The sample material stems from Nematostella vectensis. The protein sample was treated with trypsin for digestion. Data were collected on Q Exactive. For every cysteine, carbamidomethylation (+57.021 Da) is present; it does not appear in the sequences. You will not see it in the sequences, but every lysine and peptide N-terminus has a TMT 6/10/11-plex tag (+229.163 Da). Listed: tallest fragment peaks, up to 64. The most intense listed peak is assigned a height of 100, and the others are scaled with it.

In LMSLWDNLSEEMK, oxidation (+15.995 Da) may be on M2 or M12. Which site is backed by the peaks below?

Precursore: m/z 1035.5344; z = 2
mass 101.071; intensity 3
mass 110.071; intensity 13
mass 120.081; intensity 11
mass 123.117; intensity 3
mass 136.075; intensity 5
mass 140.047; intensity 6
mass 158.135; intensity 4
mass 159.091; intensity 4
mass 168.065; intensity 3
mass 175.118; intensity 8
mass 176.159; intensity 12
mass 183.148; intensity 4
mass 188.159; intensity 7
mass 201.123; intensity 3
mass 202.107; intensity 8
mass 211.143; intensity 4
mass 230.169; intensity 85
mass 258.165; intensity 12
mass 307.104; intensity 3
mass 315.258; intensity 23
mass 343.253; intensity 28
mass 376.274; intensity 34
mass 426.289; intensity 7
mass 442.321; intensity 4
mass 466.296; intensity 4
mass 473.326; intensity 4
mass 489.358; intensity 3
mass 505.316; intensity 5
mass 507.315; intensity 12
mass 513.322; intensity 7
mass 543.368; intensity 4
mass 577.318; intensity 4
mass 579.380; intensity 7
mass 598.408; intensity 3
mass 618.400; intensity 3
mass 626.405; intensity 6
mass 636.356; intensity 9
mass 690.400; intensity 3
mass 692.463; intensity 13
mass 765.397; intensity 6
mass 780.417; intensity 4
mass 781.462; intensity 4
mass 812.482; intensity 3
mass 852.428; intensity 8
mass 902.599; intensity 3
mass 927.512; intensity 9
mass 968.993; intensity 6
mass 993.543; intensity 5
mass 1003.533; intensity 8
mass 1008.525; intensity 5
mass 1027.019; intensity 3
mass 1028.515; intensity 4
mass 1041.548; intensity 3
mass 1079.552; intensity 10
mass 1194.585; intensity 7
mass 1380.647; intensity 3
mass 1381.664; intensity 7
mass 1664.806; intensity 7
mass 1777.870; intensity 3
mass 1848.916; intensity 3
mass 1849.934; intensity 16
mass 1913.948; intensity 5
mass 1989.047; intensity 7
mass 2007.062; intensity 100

The ion evidence from y2+ at 507.315, y3+ at 636.356 and y7+ at 1079.552 matches a modified M2 and not a modification on M12. The site turns out to be M2: LM(ox)SLWDNLSEEMK.

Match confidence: 99%
Fragment matches: 230.169 -> intact tag, 376.274 -> y1+, 343.253 -> b1+, 315.258 -> a1+, 507.315 -> y2+, 1079.552 -> y7+, 927.512 -> b6-CH4SO+, 636.356 -> y3+, 1003.533 -> p-CH4SO++, 852.428 -> y5+, 513.322 -> b3-CH4SO+, 1194.585 -> y8+, 426.289 -> b2-CH4SO+, 765.397 -> y4+, 626.405 -> b4-CH4SO+, 577.318 -> b3+, 159.091 -> Imm-W, 1041.548 -> b7-CH4SO+, 1027.019 -> p-NH3++, 812.482 -> b5-CH4SO+, 1380.647 -> y9+, 690.400 -> b4+